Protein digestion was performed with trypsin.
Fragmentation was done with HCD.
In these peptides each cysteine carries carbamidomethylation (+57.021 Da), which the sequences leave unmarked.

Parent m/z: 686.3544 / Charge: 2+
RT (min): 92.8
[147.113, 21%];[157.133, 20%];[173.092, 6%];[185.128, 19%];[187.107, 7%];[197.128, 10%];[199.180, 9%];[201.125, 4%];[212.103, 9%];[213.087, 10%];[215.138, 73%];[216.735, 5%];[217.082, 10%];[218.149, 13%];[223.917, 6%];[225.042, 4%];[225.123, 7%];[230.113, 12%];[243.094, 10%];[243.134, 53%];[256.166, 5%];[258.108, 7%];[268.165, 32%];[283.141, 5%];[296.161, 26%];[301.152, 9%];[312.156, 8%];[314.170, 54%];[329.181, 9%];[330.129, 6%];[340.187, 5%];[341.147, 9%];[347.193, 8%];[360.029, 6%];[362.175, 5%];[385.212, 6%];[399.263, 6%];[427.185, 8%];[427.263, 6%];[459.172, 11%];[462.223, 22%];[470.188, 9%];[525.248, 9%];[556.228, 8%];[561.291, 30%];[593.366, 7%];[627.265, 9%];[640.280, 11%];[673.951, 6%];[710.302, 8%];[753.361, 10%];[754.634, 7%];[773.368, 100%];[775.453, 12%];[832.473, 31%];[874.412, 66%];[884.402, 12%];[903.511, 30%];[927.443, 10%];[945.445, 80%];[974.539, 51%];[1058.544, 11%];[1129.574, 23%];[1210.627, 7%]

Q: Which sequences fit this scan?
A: ELALATPDVDEAK, probability 0.99

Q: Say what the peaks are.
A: y1 (147.113), internal-LA-28 (157.133), internal-AT (173.092), internal-LA (185.128), y2-17 (201.125), internal-PD (213.087), a2 (215.138), y2 (218.149), b2-18 (225.123), b2 (243.134), internal-ALA (256.166), b3-18 (296.161), internal-PDV (312.156), b3 (314.170), y3-18 (329.181), internal-DVD (330.129), y3 (347.193), a4 (399.263), internal-PDVD (427.185), b4 (427.263), internal-DVDE (459.172), y4 (462.223), internal-PDVDE (556.228), y5 (561.291), internal-PDVDEA (627.265), y7 (773.368), y8 (874.412), y9-18 (927.443), y9 (945.445), y10 (1058.544), y11 (1129.574)

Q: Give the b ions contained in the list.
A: b2, b3 and b4.